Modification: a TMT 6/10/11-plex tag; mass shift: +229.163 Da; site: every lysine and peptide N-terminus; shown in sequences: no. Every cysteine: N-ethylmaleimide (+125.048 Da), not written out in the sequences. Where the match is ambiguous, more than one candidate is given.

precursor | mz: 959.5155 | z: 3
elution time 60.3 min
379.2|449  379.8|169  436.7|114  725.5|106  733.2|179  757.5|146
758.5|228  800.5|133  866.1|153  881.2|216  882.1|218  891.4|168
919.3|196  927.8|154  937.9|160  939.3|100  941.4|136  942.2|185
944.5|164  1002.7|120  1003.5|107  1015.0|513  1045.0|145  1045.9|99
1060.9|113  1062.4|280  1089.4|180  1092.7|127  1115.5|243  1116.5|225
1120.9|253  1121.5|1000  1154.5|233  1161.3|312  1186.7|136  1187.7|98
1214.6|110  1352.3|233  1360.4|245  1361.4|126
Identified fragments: y5(2+) = 436.7; y7 +QD = 1115.5; y8 +A = 1186.7; y11(2+) +LSE = 758.5; y17(2+) = 1089.4; y19(2+) +GS = 1161.3; b10 = 1214.6; y4(2+) or b6(2+) = 379.2; y4 or b6 = 757.5; y16(2+) or b18(2+) = 1060.9; y8 isotope = 1187.7
Peptide call: NLVGSGSEIQFLSEAQDDPQKR (good)
Molecular formula: C118[13C]8H204N32[15N]2O42; Backbone bonds with an ion: 7 of 21; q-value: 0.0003; From protein: UDP-glucuronic acid decarboxylase 1 (Uxs1, Q91XL3); Residues: 340-361; Protein's organism: Mus musculus; Order taken from the database: N1-V3, G4-S5, G6-Q10, L12-E14, Q16-D17, D18-R22

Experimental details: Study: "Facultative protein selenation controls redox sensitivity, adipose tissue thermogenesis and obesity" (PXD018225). The sample comes from Mus musculus. Digestion: trypsin. Spectra were recorded on LTQ Orbitrap Velos using CID fragmentation. Fragment masses are of low resolution, good to about 0.5 m/z.